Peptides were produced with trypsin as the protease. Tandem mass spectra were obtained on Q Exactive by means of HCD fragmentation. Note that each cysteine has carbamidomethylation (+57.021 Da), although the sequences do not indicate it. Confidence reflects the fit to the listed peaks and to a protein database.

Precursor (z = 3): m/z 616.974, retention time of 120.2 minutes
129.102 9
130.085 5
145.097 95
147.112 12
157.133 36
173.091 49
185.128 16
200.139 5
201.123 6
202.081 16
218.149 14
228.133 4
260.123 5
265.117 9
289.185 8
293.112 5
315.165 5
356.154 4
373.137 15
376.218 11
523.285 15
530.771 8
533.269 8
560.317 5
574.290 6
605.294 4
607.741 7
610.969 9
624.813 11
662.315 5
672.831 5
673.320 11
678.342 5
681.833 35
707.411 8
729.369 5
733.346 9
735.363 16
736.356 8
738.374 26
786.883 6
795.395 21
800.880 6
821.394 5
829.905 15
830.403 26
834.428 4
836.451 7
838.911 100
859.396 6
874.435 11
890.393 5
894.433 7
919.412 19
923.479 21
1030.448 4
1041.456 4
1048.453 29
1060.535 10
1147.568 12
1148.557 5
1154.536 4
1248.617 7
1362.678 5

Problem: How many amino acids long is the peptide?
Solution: Number of residues: 18.

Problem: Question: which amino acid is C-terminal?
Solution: Residue: lysine (K).

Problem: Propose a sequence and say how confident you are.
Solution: TASNLNTSHSEAIFSAAK (99%)

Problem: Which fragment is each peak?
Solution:
838.91 y16^2
145.10 y3^2
173.09 b2
157.13 AI-CO internal
681.83 y13^2
830.40 y16-NH3^2
738.37 y14^2
923.48 y9
795.40 y15^2
202.08 SN internal
185.13 AI internal
829.91 y16-H2O^2
523.29 y5
218.15 y2
147.11 y1
1147.57 y11
874.44 y17^2
673.32 y13-NH3^2
376.22 y4
624.81 y12^2
1060.54 y10
610.97 precursor-H2O^3
129.10 y1-H2O
530.77 y10^2
707.41 y7
289.19 y3
836.45 y8
1248.62 y12
574.29 y11^2
201.12 y2-NH3
786.88 y15-NH3^2
672.83 y13-H2O^2
200.14 y2-H2O
130.09 y1-NH3
260.12 b3
729.37 y14-H2O^2
315.17 SNL internal
356.15 b4-H2O
228.13 NL internal

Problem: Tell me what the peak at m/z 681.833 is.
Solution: That peak, m/z 681.833, is y13^2: the last 13 residues (NTSHSEAIFSAAK), charge 2+.

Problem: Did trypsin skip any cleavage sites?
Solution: Missed cleavages: none.

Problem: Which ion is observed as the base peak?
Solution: What appears at m/z 838.911 is y16^2, namely the last 16 residues (SNLNTSHSEAIFSAAK), charge 2+.